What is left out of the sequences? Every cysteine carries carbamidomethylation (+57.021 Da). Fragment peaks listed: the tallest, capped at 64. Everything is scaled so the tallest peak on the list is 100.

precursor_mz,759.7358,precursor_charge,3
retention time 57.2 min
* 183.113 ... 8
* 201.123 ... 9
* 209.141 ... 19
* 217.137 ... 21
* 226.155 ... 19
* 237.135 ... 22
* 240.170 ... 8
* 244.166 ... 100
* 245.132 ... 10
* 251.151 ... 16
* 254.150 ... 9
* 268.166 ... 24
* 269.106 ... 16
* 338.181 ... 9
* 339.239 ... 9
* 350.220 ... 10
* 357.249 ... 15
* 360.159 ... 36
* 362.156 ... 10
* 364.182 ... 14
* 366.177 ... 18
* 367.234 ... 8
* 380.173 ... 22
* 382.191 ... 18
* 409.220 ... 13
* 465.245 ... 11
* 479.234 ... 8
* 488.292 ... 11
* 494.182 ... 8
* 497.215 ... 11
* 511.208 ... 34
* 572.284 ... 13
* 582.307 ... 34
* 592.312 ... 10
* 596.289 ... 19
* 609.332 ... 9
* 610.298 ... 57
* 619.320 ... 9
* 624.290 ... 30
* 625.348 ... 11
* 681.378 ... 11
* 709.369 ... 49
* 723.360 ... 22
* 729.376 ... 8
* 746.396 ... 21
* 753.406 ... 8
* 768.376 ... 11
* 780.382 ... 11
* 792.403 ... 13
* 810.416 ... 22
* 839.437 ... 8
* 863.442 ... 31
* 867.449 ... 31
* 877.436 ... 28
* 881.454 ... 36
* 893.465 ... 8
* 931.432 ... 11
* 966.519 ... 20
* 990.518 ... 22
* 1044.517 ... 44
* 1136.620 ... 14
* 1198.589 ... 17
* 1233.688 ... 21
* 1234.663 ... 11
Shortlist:
* LMDIHVTAYPGLVNQHMLPK (prob. 0.99)
Mods: none; Monoisotopic mass: 2276.1810 Da; Precursor error: +2.0 ppm; Share of listed intensity explained: 73%; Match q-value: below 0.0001; Protein match: Uncharacterized protein (LMXM_36_2550, E9AT32); Observed mass: 2276.186 Da
Peak annotations: 183.113 = internal VT-18; 201.123 = internal VT; 209.141 = internal HV-28; 217.137 = a2; 226.155 = y2-18; 237.135 = internal HV; 244.166 = y2; 245.132 = b2; 251.151 = internal IH; 268.166 = internal PGL; 269.106 = internal HM; 338.181 = internal HVT; 339.239 = y3-18; 350.220 = internal IHV; 357.249 = y3; 360.159 = b3; 366.177 = internal DIH; 367.234 = internal PGLV; 382.191 = internal HML; 409.220 = internal HVTA; 465.245 = internal DIHV; 479.234 = internal VNQH; 488.292 = y4; 497.215 = internal MDIH; 511.208 = internal NQHM; 582.307 = a5; 609.332 = internal PGLVNQ; 610.298 = b5; 625.348 = y5; 681.378 = a6; 709.369 = b6; 753.406 = y6; 792.403 = b7-18; 810.416 = b7; 863.442 = b8-18; 867.449 = y7; 881.454 = b8; 966.519 = y8; 1044.517 = b9; 1136.620 = y10; 1198.589 = b11

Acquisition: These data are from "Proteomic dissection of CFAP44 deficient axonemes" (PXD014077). The origin of the sample is Leishmania mexicana MHOM/GT/2001/U1103. The study asks how loss of the axonemal protein CFAP44 changes the protein composition of the Leishmania mexicana flagellar axoneme. Flagellar skeletons were purified from CFAP44 knockout promastigotes and the parental Cas9 T7 line and compared by label-free quantitative proteomics. Digestion was done with trypsin. Acquired on Q Exactive with HCD.